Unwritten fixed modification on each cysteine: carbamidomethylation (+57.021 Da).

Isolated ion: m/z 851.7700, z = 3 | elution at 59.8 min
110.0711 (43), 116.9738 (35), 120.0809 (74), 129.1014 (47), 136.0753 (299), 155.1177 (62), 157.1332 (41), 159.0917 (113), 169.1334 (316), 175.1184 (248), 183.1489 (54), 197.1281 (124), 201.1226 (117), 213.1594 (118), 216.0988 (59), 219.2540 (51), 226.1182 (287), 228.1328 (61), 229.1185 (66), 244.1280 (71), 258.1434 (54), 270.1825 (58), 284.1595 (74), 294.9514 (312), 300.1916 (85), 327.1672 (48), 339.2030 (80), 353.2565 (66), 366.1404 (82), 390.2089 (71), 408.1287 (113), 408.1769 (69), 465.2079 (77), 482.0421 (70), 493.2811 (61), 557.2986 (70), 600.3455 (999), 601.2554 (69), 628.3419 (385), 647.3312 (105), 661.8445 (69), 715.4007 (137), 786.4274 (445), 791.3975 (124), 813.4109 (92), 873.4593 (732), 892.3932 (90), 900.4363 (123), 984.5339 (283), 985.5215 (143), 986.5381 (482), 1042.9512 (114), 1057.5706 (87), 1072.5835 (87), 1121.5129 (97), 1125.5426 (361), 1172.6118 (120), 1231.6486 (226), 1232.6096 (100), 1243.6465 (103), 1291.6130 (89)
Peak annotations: y1 (175.1184); y4 (390.2089); y6 (600.3455); y7 (786.4274); y8 (873.4593); y9 (986.5381); y10 (1057.5706); y12 (1231.6486); b2 (213.1594); b3 (300.1916); b6 (557.2986); b8 (813.4109); b9 (900.4363); b11 (1125.5426); internal PV-CO (169.1334); internal PV (197.1281); internal LS (201.1226); internal QS (216.0988); internal PQ (226.1182); internal VSA (258.1434); internal PVS (284.1595); imm(W) (159.0917)
Call: IVSAGEQQSPQPVSSALSWPITGGR with an M+1 precursor (medium) / IVSAGEQQSPQ[Deamidated]PVSSALSWPITGGR (very low)
Either deamidation, or the instrument picked a heavier isotope.
Species: Homo sapiens

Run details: Sample: Homo sapiens. Digested with trypsin. The data were collected using HCD fragmentation.